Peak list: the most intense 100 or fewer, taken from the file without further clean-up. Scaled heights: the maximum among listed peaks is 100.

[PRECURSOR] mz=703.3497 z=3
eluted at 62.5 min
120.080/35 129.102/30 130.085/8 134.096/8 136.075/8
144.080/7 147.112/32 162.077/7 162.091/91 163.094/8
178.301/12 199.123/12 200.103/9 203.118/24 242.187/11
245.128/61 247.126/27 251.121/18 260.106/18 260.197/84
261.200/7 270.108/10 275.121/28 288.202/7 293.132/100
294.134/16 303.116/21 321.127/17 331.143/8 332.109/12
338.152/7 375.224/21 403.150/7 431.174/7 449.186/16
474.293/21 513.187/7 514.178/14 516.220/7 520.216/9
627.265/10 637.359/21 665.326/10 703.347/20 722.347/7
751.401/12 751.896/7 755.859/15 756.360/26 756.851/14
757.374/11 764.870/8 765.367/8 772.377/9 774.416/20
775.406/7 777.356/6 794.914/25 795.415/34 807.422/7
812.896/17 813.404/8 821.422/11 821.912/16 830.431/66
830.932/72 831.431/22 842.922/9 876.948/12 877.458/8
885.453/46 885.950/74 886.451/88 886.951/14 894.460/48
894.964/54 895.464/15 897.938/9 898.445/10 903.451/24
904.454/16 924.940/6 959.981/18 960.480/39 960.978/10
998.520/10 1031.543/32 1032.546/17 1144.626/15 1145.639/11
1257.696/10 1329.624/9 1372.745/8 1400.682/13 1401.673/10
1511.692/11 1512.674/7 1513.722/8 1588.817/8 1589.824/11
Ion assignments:
293.13,a2
162.09,a1
886.45,y15-NH3^2 M+1
260.20,y2
885.95,y15-NH3^2
830.93,y14^2 M+1
830.43,y14^2
894.96,y15^2 M+1
894.46,y15^2
885.45,y7-H2O
960.48,y16^2 M+1
120.08,imm(F)
795.42,y13^2 M+1
1031.54,y8
147.11,y1
129.10,y1-H2O
794.91,y13^2
903.45,y7
831.43,y14^2 M+2
637.36,y5
375.22,y3
303.12,b2-H2O
474.29,y4
774.42,y6
703.35,parent^3
260.11,int(MQ)
959.98,y16^2
321.13,b2
1032.55,y8 M+1
294.13,a2 M+1
821.91,y14-NH3^2
904.45,y7 M+1
449.19,b3
895.46,y15^2 M+2
1144.63,y9
886.95,y15-NH3^2 M+2
332.11,int(SED)
751.40,y12^2
1145.64,y9 M+1
242.19,y2-H2O
1589.82,y13 M+1
821.42,y14-H2O^2
757.37,y6-NH3
1257.70,y10
960.98,y16^2 M+2
520.22,b4
200.10,int(QA)
130.09,y1-NH3
1372.75,y11
136.08,imm(Y)
163.09,a1 M+1
1588.82,y13
331.14,int(MQA)
751.90,y12^2 M+1
431.17,b3-H2O
261.20,y2 M+1
924.94,b15^2
Interpretation: [+42.0106]-FMQASEDLLKEHYVDLK
ID confidence: leaning
Observed mass: 2107.027 Da

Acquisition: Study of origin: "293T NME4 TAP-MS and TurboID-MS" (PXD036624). Sample origin: Homo sapiens. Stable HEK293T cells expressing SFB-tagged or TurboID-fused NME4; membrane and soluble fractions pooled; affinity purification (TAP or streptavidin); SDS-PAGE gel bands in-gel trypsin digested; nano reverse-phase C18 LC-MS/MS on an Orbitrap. The sample: strain: HEK293T; material: cells; treatment: bait: NME4. Proteolytic enzyme: trypsin. These are HCD spectra acquired on Q Exactive HF.